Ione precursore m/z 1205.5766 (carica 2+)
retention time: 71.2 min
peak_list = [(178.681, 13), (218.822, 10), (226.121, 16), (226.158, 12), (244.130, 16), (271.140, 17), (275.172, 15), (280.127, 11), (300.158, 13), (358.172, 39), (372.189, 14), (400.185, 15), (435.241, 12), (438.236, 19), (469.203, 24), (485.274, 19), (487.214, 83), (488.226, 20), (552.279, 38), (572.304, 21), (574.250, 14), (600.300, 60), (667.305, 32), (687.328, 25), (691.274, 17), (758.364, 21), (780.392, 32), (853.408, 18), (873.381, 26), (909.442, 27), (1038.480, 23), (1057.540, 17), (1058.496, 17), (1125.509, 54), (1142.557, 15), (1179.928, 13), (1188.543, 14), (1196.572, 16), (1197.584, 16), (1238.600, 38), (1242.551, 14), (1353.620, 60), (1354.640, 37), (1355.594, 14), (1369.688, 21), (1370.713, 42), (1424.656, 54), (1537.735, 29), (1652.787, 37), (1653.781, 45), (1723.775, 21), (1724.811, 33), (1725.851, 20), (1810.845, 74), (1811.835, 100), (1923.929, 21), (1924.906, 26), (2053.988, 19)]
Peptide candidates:
#1 DK[GG]EISADLADLSEELDNYQK	0.90
Share of listed intensity explained: 73% | Cleavages seen: 17 of 19 | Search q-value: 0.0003 | Observed mass: 2409.139 Da
Identified fragments: 1811.835 y(16) isotope | 487.214 b(3) | 1810.845 y(16) | 600.300 b(4) | 1353.620 y(11) | 1424.656 y(12) | 1125.509 y(9) | 1653.781 y(14) isotope | 358.172 b(2) | 552.279 y(4) | 1238.600 y(10) | 1652.787 y(14) | 1354.640 b(12)-H2O | 667.305 y(5) | 780.392 y(6) | 1537.735 y(13) | 909.442 y(7) | 873.381 b(7) | 687.328 b(5) | 469.203 b(3)-H2O | 1038.480 y(8) | 572.304 a(4) | 1923.929 y(17) | 1723.775 y(15) | 758.364 b(6) | 1725.851 b(15)-H2O | 485.274 internal-K[GG]EI | 438.236 y(3) | 853.408 y(15)-H2O^2 | 1196.572 precursor-H2O^2 | 275.172 y(2) | 372.189 internal-K[GG]E | 300.158 internal-ADL

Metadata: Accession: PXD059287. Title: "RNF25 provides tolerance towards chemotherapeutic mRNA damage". Organism: Homo sapiens. Sample conditions: strain: HAP1; material: cells; dose: 5 µM; time: 4 hours; extract: diGly (ubiquitin remnant) peptide enrichment. Protein digestion was performed with trypsin. Mass spectrometer: Q Exactive Plus. Fragmentation method: HCD.